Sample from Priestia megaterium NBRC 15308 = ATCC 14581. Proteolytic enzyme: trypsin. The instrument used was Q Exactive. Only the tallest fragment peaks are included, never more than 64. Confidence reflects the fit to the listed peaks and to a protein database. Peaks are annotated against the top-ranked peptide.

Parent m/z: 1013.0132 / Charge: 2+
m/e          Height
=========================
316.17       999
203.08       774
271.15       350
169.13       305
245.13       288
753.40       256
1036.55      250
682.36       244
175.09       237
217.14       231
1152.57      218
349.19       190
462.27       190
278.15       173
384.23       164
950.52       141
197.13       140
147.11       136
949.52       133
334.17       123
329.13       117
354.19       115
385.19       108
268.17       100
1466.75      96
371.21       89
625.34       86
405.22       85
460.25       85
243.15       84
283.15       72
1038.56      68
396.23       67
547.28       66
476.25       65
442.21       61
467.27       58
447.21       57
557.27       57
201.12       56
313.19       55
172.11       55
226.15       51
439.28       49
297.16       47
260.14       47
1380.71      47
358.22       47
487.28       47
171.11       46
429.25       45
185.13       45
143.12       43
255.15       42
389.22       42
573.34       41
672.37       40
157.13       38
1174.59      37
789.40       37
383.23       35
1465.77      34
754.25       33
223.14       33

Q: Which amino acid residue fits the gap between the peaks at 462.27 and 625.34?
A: The observed gap, 163.07, agrees with the residue mass of tyrosine (Y), 163.06.

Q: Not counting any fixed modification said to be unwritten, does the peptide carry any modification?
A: No, there is none to report.

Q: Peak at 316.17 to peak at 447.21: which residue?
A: gap=131.04; residue=methionine (M); residue mass=131.04

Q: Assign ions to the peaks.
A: y1 +K 147.11, y2 +M 278.15, y3 +A 349.19, y4 +L 462.27, y5 +Y 625.34, y6 +G 682.36, y7 +A 753.40, y9 +PV 949.52, y10 +S 1036.55, b2 +AM 203.08, b3 +L 316.17, b4 +M 447.21, y2-H2O 260.14, a2 175.09, GI-CO internal 143.12, LA-CO internal 157.13, PV-CO internal 169.13, GI internal 171.11, LA internal 185.13, PV internal 197.13, LS internal 201.12, ML-CO internal 217.14, ML internal 245.13, PVA internal 268.17, GYL internal 334.17, LML internal 358.22, AGYL internal 405.22, y9 iso1 950.52

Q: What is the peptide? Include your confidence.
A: AMLMLSGGIDSPVAGYLAMK, very strong

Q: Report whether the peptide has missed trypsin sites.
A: Count: 0.

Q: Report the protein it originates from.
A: Probable tRNA sulfurtransferase (thiI, A0A0B6AMI7), residues 180 to 199.

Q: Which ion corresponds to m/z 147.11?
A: The peak at m/z 147.11 is y1: the last residue (K), charge 1+.